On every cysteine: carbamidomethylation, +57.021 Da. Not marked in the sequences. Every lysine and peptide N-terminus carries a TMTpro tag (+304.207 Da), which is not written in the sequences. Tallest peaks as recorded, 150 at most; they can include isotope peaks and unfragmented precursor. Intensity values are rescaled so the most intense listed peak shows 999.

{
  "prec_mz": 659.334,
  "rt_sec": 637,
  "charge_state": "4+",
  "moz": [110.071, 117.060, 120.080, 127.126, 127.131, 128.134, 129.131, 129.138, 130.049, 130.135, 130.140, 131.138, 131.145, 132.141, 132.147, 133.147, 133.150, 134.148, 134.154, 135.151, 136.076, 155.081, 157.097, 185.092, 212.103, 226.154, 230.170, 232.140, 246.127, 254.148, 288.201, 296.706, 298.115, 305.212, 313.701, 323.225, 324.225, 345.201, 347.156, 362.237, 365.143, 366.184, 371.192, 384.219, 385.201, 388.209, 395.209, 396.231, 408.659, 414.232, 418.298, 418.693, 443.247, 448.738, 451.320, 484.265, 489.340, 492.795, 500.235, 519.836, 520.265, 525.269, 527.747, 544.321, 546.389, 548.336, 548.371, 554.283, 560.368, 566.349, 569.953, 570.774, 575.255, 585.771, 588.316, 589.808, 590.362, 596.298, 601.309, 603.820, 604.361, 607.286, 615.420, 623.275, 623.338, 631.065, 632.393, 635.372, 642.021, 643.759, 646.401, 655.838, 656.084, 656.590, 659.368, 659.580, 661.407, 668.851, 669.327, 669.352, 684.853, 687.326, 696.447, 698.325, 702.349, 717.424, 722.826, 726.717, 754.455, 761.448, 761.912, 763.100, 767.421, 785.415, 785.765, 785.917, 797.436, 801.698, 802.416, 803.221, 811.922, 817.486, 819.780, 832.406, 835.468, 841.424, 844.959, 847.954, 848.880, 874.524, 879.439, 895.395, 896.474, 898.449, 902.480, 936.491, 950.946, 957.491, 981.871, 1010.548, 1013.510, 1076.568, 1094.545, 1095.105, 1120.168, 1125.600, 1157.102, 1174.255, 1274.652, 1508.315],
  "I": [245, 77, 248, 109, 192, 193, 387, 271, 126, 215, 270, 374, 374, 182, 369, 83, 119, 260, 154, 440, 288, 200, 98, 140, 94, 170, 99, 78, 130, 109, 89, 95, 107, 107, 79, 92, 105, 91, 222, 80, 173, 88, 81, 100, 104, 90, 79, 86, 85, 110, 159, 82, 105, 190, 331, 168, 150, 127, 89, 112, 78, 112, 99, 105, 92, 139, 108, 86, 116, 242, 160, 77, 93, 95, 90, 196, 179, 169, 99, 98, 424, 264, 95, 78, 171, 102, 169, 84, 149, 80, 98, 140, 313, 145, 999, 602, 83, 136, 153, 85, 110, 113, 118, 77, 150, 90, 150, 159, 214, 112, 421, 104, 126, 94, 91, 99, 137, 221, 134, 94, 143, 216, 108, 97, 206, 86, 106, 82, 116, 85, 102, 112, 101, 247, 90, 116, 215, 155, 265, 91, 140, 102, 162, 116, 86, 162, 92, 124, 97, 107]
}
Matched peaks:
347.156: y4
687.326: y8
418.298: b1
489.340: b2
604.361: b3
767.421: b4
896.474: b5
669.327: y8-H2O
136.076: Imm-Y
305.212: intact tag
127.126: tag reporter
127.131: tag reporter
128.134: tag reporter
129.131: tag reporter
129.138: tag reporter
130.135: tag reporter
130.140: tag reporter
131.138: tag reporter
131.145: tag reporter
132.141: tag reporter
132.147: tag reporter
133.147: tag reporter
133.150: tag reporter
134.148: tag reporter
134.154: tag reporter
135.151: tag reporter
First choice: IADYEAASAVPGVAAEQPGVSPSGS [high, 90%]
Intensity explained: 25%
Bonds covered: 7 of 24
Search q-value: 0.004
Protein: Mitochondrial import inner membrane translocase subunit Tim10 B (TIMM10B, Q9Y5J6)
Stretches of unproven order: A6-Q17, P18-S21, P22-S25

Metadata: The origin of the sample is Homo sapiens. Sample conditions: run type: fraction series; material: spinal cord tissue; extract: high-pH reversed-phase peptide fraction; fraction: 55. Proteins were cut into peptides with trypsin. Fragmentation was carried out by HCD, with Orbitrap Astral as the instrument.